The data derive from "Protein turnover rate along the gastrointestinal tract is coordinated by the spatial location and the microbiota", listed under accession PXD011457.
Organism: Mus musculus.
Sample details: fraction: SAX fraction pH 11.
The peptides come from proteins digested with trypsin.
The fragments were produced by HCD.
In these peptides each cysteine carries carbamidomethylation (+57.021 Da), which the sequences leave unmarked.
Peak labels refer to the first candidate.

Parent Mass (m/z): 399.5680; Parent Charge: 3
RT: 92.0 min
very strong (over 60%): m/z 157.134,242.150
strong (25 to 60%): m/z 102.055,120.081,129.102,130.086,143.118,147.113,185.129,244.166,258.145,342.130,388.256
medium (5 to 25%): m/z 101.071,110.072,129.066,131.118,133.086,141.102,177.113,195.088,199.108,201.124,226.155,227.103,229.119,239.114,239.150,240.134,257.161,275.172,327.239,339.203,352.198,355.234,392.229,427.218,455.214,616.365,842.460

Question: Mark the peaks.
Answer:
147.113: y1 +K
275.172: y2 +Q
388.256: y3 +I
616.365: y5 +DL
842.460: y7 +PE
185.129: b2 +AI
242.150: b3 +G
355.234: b4 +L
129.102: y1-H2O
130.086: y1-NH3
257.161: y2-H2O
258.145: y2-NH3
157.134: a2
327.239: a4
199.108: int(PE-CO)
201.124: int(DL-CO)
227.103: int(PE)
229.119: int(DL)
342.130: int(PED)
455.214: int(LPED)
101.071: imm Q
102.055: imm E

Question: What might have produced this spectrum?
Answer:
- AIGLPEDLIQK 99%

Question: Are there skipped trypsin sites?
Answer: It has none.